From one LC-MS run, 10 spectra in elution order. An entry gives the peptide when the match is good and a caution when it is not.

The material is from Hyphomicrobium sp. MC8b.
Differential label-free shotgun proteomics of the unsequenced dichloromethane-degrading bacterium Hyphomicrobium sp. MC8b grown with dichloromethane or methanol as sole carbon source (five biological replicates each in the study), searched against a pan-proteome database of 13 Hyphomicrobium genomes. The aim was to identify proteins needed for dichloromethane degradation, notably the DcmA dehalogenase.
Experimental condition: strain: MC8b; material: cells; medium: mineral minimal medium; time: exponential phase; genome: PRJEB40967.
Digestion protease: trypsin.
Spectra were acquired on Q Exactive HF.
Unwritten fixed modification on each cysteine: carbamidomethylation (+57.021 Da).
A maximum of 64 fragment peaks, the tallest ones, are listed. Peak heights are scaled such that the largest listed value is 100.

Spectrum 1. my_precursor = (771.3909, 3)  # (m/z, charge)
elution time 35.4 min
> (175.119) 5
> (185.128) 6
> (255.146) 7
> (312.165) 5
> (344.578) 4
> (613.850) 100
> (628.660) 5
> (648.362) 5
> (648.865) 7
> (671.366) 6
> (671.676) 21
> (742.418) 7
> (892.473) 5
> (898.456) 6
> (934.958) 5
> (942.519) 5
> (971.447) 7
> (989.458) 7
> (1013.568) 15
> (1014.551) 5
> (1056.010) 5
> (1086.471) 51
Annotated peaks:
  175.119 y1
  185.128 b2
  255.146 y2-NH3
  312.165 y3-NH3
  613.850 y12 2+
  671.366 y13 2+
  671.676 y19 3+
  742.418 y7
  898.456 y17-NH3 2+
  942.519 y9
  971.447 b9
  1013.568 y10
  1056.010 y20-NH3 2+
  1086.471 b10
Best match: LADEAGREEN(+0.98)GRASIQIATGPR
Chance of being right: 0.90
Not ruled out: none

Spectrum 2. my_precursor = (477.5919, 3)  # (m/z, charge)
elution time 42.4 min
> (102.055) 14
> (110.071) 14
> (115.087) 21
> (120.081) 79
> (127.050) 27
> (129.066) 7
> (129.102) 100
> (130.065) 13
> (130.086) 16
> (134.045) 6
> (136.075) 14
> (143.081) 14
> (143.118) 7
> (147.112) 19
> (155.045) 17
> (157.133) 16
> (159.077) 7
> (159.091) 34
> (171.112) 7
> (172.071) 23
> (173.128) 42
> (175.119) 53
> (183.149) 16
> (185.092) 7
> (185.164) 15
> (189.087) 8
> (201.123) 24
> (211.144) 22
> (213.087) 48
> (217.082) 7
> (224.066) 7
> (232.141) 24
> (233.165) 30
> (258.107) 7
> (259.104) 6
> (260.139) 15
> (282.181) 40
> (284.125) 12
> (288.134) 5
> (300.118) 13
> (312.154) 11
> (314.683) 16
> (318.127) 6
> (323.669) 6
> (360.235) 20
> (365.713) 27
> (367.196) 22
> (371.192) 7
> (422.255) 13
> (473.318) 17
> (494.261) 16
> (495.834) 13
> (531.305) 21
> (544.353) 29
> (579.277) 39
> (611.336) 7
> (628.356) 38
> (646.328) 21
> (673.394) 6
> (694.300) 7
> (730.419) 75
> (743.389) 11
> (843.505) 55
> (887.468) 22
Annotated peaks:
  102.055 imm E
  155.045 b2-NH3
  172.071 b2
  175.119 y1
  232.141 y2
  258.107 int GEA
  259.104 b3
  300.118 int SET-H2O
  318.127 int SET
  360.235 y3
  365.713 y7 2+
  371.192 int LGEA
  422.255 y8 2+
  473.318 y4
  544.353 y5
  673.394 y6
  730.419 y7
  843.505 y8
Best match: GNSETVLGEALKGR
Chance of being right: 0.99
Not ruled out: none

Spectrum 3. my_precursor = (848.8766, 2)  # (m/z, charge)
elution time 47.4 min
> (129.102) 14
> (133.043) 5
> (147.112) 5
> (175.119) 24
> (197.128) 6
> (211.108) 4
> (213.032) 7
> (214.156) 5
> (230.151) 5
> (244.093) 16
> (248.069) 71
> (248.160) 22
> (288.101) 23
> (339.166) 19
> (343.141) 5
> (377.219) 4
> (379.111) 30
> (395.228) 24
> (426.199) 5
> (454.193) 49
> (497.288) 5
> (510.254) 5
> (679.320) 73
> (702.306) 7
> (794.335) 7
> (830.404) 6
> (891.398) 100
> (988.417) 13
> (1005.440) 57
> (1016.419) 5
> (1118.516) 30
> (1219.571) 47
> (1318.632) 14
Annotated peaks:
  133.043 imm C(cam)
  175.119 y1
  248.069 b2
  679.320 y6
  794.335 y7
  891.398 y8
  988.417 y9-NH3
  1005.440 y9
  1118.516 y10
  1219.571 y11
  1318.632 y12
Best match: SCEVTLNPDGSCTVR with an M+2 precursor
Chance of being right: 0.99
Not ruled out: none

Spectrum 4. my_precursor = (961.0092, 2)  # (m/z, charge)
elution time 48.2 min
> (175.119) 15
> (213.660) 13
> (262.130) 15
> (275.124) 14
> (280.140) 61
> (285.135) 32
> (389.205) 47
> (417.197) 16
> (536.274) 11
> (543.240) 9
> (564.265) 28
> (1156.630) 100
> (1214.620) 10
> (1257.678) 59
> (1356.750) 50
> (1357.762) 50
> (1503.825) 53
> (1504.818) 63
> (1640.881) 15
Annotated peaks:
  175.119 y1
  262.130 b3-H2O
  275.124 int HH
  280.140 b3
  285.135 int HF
  389.205 a4
  417.197 b4
  536.274 a5
  564.265 b5
  1156.630 y11
  1257.678 y12
  1356.750 y13
  1357.762 y13 iso1
  1503.825 y14
  1504.818 y14 iso1
  1640.881 y15
Best match: AAHHFVTPLSVGALTNER with an M+1 precursor
Chance of being right: 0.90
Not ruled out: none

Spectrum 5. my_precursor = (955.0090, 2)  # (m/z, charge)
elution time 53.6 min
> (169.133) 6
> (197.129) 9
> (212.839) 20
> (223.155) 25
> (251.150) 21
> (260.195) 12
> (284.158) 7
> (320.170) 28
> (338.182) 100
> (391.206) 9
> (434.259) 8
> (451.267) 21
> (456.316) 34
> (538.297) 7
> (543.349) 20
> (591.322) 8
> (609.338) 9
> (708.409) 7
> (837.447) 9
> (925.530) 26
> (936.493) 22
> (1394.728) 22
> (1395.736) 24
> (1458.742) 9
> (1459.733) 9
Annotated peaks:
  169.133 int PV-CO
  197.129 int PV
  223.155 int IH-CO
  251.150 int IH
  260.195 y2
  320.170 b3-H2O
  338.182 b3
  451.267 b4
  456.316 y4
  538.297 b5
  591.322 b6-H2O
  609.338 b6
  708.409 b7
  1458.742 y14
  1459.733 y14 iso1
Best match: SIHISAVN(+0.98)M(+15.99)PEGVTPVIK
Chance of being right: 0.90
Not ruled out: none

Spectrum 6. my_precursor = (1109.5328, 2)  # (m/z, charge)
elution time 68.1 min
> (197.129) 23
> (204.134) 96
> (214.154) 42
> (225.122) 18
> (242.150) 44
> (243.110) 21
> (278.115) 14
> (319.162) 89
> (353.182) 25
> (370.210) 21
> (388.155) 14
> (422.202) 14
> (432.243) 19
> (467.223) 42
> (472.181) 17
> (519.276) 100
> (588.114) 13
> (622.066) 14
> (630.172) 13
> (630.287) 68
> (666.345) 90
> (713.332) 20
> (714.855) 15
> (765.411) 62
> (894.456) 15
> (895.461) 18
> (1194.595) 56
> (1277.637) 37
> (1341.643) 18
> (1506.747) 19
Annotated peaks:
  204.134 y2
  214.154 int LQ-CO
  242.150 int LQ
  243.110 int QN
  278.115 int NY
  319.162 y3
  432.243 y4
  519.276 y5
  666.345 y6
  765.411 y7
  894.456 y8
  895.461 y8 iso1
Best match: NLQNYTQM(+15.99)GGSLEVFSLDGK with an M+1 precursor
Chance of being right: 0.85
Not ruled out: none

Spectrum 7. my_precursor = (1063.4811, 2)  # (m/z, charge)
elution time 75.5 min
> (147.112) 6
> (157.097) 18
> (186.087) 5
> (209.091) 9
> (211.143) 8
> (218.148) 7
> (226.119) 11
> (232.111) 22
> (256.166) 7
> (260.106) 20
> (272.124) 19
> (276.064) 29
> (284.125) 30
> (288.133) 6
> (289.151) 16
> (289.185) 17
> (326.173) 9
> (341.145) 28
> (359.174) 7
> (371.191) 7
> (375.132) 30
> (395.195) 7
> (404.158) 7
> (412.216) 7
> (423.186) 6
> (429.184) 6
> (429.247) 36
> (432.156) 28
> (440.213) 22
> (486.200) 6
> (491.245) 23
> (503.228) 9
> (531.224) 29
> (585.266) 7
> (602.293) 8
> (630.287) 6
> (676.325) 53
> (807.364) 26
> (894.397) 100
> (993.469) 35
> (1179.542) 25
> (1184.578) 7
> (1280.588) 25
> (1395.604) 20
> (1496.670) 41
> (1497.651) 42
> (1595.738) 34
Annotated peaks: nothing assigned
Best match: no reliable match

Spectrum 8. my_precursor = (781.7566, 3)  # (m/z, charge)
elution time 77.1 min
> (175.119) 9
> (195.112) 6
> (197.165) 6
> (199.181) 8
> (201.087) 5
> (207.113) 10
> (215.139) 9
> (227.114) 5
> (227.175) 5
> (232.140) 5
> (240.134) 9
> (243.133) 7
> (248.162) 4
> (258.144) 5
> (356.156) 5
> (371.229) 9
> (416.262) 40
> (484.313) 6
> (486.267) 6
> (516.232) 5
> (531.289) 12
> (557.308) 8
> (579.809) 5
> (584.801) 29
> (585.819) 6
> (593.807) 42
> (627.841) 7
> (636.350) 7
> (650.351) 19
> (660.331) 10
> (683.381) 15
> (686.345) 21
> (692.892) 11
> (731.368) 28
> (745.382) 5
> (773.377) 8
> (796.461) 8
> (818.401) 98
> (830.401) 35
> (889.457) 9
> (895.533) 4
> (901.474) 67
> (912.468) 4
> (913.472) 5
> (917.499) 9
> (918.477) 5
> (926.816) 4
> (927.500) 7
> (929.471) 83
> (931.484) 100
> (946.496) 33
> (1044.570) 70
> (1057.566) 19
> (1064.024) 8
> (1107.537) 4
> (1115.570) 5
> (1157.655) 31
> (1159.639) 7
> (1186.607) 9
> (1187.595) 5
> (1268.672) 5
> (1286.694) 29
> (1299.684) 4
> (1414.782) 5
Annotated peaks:
  175.119 y1
  199.181 int IL-CO
  201.087 int AE
  215.139 int EL-CO
  227.175 int IL
  232.140 y2
  240.134 int KE-H2O
  243.133 int EL
  258.144 int KE
  371.229 int KEI
  416.262 y4
  484.313 int KEIL
  531.289 y5
  660.331 y6
  731.368 y7
  818.401 y8
  913.472 y9-H2O
  931.484 y9
  1044.570 y10
  1157.655 y11
  1268.672 y12-H2O
  1286.694 y12
  1414.782 y13
Best match: ARELGEN(+0.98)GVKEILISAEDLAGR with an M+2 precursor
Chance of being right: 0.50
Not ruled out: ARELGENGVKEILISAEDLAGR with an M+3 precursor (prob. 0.35)

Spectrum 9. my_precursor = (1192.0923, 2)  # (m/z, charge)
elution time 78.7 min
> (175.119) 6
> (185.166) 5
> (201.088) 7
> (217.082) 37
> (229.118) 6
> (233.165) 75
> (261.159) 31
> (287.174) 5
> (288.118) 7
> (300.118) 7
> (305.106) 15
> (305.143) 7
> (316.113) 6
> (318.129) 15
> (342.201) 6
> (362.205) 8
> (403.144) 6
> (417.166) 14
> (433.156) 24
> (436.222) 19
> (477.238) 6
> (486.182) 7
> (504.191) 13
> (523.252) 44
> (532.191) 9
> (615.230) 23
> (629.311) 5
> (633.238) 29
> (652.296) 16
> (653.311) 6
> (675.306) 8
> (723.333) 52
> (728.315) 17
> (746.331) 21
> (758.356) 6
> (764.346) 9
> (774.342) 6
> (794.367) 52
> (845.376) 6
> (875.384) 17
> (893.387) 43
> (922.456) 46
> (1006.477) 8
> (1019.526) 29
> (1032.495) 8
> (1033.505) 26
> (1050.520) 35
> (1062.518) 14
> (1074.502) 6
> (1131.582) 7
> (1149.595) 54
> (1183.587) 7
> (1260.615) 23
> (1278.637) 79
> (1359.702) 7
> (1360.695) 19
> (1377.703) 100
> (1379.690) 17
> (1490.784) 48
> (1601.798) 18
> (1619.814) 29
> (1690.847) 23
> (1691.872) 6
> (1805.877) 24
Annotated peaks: nothing assigned
Best match: none found

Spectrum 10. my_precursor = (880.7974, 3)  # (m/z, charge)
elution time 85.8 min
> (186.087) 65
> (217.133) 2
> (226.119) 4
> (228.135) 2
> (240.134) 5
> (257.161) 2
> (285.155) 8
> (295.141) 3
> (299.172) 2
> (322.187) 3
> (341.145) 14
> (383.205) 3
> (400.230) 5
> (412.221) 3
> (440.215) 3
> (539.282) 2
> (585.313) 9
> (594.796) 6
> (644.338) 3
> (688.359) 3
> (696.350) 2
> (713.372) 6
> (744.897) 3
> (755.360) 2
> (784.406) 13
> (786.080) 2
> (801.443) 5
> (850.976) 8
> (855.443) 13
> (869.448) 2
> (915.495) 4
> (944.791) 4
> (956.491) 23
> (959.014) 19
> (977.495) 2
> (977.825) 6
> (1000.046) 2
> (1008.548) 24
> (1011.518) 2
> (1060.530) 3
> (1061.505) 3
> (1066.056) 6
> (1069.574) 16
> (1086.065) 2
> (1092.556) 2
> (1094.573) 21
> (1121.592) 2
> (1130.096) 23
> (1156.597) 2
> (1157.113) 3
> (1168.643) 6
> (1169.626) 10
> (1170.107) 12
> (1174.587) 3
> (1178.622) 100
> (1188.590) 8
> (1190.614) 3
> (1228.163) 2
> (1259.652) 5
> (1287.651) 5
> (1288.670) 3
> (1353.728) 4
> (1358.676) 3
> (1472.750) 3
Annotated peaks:
  186.087 b2
  226.119 int PAG
  228.135 int QV
  257.161 a3
  285.155 b3
  299.172 int LGQ
  341.145 int PAGD
  383.205 y4-NH3
  400.230 y4
  440.215 int PAGDV
  585.313 y6
  696.350 y7-NH3
  713.372 y7
  784.406 y8
  786.080 y24 3+
  855.443 y9
  915.495 y18 2+
  956.491 y10
  959.014 y19 2+
  1000.046 y20-NH3 2+
  1008.548 y20 2+
  1061.505 b11
  1066.056 y21 2+
  1069.574 y11
  1086.065 y22-NH3 2+
  1094.573 y22 2+
  1121.592 y23-NH3 2+
  1130.096 y23 2+
  1168.643 y12
  1169.626 y24-H2O 2+
  1170.107 y24-NH3 2+
  1174.587 b12
  1178.622 y24 2+
  1228.163 y25 2+
  1287.651 b13
  1353.728 y14
  1472.750 b15
Best match: ANVPAGDVSEVILGQVLTAAQGQGPAR with a sodium ion in place of a proton (+21.982 Da) (unlocalised)
Chance of being right: 0.90
Not ruled out: none